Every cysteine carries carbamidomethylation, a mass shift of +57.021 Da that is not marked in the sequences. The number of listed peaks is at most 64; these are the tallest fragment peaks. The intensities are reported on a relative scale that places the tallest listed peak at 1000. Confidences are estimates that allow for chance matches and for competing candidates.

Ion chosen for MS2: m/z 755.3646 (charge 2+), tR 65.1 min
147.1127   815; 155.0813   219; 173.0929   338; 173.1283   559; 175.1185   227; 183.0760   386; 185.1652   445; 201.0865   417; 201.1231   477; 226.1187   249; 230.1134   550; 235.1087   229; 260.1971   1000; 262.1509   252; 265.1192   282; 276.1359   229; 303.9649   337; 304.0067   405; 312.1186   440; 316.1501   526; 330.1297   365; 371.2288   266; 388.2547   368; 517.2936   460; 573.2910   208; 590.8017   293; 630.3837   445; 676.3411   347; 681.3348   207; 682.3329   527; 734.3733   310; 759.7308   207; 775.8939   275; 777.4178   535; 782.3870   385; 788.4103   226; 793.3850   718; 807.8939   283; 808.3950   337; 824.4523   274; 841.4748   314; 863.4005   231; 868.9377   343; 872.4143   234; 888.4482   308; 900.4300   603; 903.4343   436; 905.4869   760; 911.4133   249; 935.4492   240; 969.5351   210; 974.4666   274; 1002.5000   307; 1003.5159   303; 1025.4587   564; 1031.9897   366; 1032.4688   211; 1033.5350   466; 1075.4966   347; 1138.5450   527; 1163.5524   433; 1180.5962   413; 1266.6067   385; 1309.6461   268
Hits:
* EAEFQQM[Oxidation]LEQLK [0.65]
* EAEFQQM[Oxidation]LEQIK [0.35]
Leucine and isoleucine cannot be told apart here.
Precursor neutral mass: 1508.715 Da
Peak annotations (first sequence): 260.1971 [y2] | 147.1127 [y1] | 905.4869 [y7] | 777.4178 [y6] | 682.3329 [y11-NH3++] | 1033.5350 [y8] | 517.2936 [y4] | 630.3837 [y5] | 312.1186 [b3-H2O] | 201.0865 [b2] | 1180.5962 [y9] | 183.0760 [b2-H2O] | 388.2547 [y3] | 330.1297 [b3] | 173.0929 [a2] | 841.4748 [y7-CH4SO] | 888.4482 [y7-NH3] | 590.8017 [y9++] | 1309.6461 [y10] | 371.2288 [y3-NH3] | 969.5351 [y8-CH4SO]

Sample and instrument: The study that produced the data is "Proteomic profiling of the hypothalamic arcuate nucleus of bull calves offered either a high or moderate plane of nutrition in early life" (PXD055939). Taxon: Bos taurus. The study asks how a high versus moderate plane of nutrition from 2 to 12 weeks of age affects the proteome of the hypothalamic arcuate nucleus in dairy bull calves, in the context of earlier reproductive development. Arcuate nucleus tissue was collected at 12 weeks of age from calves in both diet groups and analysed by label-free proteomics, alongside miRNA and mRNA sequencing. The peptides result from digestion with trypsin. Which instrument and fragmentation? Q Exactive HF and HCD.